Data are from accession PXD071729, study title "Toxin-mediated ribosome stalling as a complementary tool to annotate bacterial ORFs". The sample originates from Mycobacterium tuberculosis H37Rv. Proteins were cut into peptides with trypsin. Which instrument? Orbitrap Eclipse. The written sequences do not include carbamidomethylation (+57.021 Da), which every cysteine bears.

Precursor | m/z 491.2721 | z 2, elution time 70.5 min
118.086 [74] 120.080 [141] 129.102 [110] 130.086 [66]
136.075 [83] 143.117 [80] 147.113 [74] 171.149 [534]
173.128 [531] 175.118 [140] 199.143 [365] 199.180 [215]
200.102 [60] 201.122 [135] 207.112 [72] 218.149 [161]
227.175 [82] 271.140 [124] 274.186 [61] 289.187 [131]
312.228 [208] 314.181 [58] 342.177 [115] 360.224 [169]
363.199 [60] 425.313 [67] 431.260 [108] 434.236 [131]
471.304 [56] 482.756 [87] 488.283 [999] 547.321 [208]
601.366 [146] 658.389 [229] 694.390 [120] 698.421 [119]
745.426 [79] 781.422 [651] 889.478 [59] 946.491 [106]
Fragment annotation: 781.42 is y7, 173.13 is a2, 547.32 is y5, 120.08 is immonium F, 175.12 is y1, 201.12 is b2, 434.24 is y4, 694.39 is y6, 482.76 is precursor-NH3^2+, 363.20 is y3
Call: SISFLASTR - 99%
Formula: C43H72N12O14
Explained intensity: 31%
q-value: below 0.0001
Protein match: Conserved integral membrane protein YrbE1B (yrbE1B, L0T2Q9)
Position in protein: 161-169
Organism: Mycobacterium tuberculosis
Observed mass: 980.530 Da
Apparently also in the isolation window: VVLITGGSSGIGAAAAK (3+), giving 147.11 is y1, 199.14 is b2, 218.15 is y2, 289.19 is y3, 312.23 is b3, 360.22 is y4, 425.31 is b4, 431.26 is y5, 488.28 is y6, 601.37 is y7, 658.39 is y8, 745.43 is y9, 889.48 is y11, 946.49 is y12